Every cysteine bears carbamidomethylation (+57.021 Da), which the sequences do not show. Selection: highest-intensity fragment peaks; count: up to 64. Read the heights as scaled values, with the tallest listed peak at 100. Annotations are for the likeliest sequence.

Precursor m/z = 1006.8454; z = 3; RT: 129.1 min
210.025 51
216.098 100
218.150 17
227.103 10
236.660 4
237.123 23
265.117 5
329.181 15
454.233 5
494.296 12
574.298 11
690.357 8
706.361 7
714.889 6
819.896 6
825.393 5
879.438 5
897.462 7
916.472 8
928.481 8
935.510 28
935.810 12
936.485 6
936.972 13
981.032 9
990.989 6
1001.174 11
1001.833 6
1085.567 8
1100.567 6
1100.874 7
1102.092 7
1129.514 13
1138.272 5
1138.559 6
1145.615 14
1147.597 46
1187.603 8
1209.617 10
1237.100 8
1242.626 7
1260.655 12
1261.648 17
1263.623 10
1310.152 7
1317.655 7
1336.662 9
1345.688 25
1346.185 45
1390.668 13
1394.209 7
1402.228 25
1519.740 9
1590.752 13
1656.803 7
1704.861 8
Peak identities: 218.150 = y2; 494.296 = y4; 935.510 = y8; 1147.597 = y10; 574.298 = y10^2+; 1261.648 = y11; 1390.668 = y12; 1519.740 = y13; 1590.752 = y14; 916.472 = y16^2+; 1209.617 = y21^2+; 1345.688 = y24^2+; 1402.228 = y25^2+; 216.098 = b2; 329.181 = b3; 1187.603 = b11; 714.889 = b13^2+; 879.438 = b16^2+; 936.485 = b17^2+; 1336.662 = y24-H2O^2+; 706.361 = b13-NH3^2+; 1001.174 = precursor-NH3^3+; 1346.185 = y24^2+ 13C
Rank 1: SQIGNTESELKKLAEENPDLQEAYIAK - highly likely
Modified residues: none
Formula: C130H212N34O48
Theoretical neutral mass: 3017.5193 Da
Mass error: -1.6 ppm
Backbone bonds with an ion: 12 of 26
Measured neutral mass: 3017.514 Da
Residues whose order the peaks leave open: S1-Q2, G4-T6, E7-K11, K12-L13, P18-D19, L20-A23, Y24-I25, A26-K27

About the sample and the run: Species listed for the study: Homo sapiens and Mus musculus. Proteins were proteolysed with trypsin. The peptides were measured on Q Exactive.